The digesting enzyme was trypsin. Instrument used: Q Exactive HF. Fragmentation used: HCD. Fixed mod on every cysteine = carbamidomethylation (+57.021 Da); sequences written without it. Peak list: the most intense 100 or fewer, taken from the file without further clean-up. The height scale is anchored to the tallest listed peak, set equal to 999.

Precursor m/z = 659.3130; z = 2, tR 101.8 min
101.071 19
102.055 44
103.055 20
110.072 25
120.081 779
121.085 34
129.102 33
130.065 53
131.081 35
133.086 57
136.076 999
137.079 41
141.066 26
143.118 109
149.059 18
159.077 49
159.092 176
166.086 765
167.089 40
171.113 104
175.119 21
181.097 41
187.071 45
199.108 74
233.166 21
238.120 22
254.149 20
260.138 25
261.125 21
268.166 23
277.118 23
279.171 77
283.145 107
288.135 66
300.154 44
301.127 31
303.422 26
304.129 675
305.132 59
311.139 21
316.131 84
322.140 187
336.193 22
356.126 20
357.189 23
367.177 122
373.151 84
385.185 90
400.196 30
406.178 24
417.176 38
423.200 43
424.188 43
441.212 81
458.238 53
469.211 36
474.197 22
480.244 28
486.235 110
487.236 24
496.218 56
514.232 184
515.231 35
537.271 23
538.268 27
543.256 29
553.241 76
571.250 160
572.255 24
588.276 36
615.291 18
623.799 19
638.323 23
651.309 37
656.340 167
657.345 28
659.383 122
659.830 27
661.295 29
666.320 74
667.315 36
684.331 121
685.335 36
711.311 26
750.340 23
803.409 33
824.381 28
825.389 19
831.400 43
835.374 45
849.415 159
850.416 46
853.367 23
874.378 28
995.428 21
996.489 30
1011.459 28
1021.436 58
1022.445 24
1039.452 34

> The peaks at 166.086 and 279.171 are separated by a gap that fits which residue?
Spacing 113.085 -> leucine or isoleucine (L/I), residue mass 113.084.

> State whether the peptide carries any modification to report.
The answer is no.

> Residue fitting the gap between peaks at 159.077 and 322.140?
The peaks are 163.063 apart, matching tyrosine (Y) with residue mass 163.063.

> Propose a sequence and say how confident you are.
GTYFPTWEGLF
Confidence in the match: very high
Alternative assignments: nothing close

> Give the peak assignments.
immonium E: 102.055
immonium F: 120.081
immonium F 13C: 121.085
a2: 131.081
immonium Y: 136.076
immonium Y 13C: 137.079
b2-H2O: 141.066
internal-GL-CO: 143.118
b2: 159.077
immonium W: 159.092
y1: 166.086
y1 13C: 167.089
internal-GL: 171.113
internal-PT-H2O: 181.097
internal-EG: 187.071
internal-PT: 199.108
internal-TW-CO: 260.138
y2: 279.171
internal-YF-CO: 283.145
internal-TW: 288.135
internal-EGL: 300.154
b3-H2O: 304.129
b3-H2O 13C: 305.132
internal-YF: 311.139
internal-WE: 316.131
b3: 322.140
y3: 336.193
internal-PTW-H2O: 367.177
internal-WEG: 373.151
internal-PTW: 385.185
internal-TWE: 417.176
a4: 441.212
b4: 469.211
internal-TWEG: 474.197
internal-WEGL: 486.235
internal-WEGL 13C: 487.236
internal-PTWE: 514.232
internal-PTWE 13C: 515.231
internal-PTWEG: 571.250
internal-PTWEG 13C: 572.255
y5: 651.309
b6: 667.315
internal-PTWEGL: 684.331
internal-PTWEGL 13C: 685.335
y7-H2O: 831.400
b7-H2O: 835.374
y7: 849.415
y7 13C: 850.416
y8: 996.489
a9: 1011.459
b9-H2O: 1021.436
b9-H2O 13C: 1022.445
b9: 1039.452

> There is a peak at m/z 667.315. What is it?
The signal at m/z 667.315 is annotated b6: the first 6 residues (GTYFPT), charge 1+.

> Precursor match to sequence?
Theory gives m/z 659.3111; the error is then +2.8 ppm.

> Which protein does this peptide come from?
Pre-mRNA-processing-splicing factor 8 (PRPF8, Q6P2Q9), residues 1492 to 1502.